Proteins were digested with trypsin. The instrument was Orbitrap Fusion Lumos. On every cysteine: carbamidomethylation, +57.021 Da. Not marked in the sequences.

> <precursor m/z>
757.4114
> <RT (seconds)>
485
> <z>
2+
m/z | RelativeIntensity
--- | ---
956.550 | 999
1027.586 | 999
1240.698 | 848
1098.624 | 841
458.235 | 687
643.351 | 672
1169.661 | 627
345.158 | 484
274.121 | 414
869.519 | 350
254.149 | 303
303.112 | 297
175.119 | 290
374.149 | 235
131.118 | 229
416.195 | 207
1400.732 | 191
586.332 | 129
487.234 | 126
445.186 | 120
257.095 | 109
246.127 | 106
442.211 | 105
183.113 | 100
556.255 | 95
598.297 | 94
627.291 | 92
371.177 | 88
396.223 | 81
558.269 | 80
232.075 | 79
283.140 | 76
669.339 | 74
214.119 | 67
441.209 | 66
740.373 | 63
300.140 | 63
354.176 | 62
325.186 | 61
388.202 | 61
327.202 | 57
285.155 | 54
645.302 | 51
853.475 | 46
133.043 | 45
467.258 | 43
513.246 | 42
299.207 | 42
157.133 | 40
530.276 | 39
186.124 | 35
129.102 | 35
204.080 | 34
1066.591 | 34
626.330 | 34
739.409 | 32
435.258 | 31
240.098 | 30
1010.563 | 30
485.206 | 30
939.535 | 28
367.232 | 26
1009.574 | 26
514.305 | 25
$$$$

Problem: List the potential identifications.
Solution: {"LCAAAASILGKPADR": "99%"}

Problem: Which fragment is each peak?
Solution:
imm C(cam) 133.04
y(1) 175.12
internal GK 186.12
internal CA-CO 204.08
internal AAA 214.12
internal CA 232.08
a(2) 246.13
b(2) 274.12
internal AAAA 285.16
internal LGK 299.21
internal CAA 303.11
b(3) 345.16
internal CAAA 374.15
a(4) 388.20
b(4) 416.20
y(4)-NH3 441.21
y(4) 458.24
b(5) 487.23
a(6) 530.28
b(6) 558.27
y(5) 586.33
y(6)-NH3 626.33
b(7)-H2O 627.29
y(6) 643.35
b(7) 645.30
y(7)-NH3 739.41
b(8)-H2O 740.37
y(8) 869.52
y(9) 956.55
y(10)-H2O 1009.57
y(10)-NH3 1010.56
y(10) 1027.59
y(11) 1098.62
y(12) 1169.66
y(13) 1240.70
y(14) 1400.73

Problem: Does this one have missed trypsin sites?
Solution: Missed cleavages: none.

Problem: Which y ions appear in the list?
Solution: y1, y4, y5, y6, y8, y9, y10, y11, y12, y13 and y14.

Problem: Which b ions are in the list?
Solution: b2, b3, b4, b5, b6 and b7.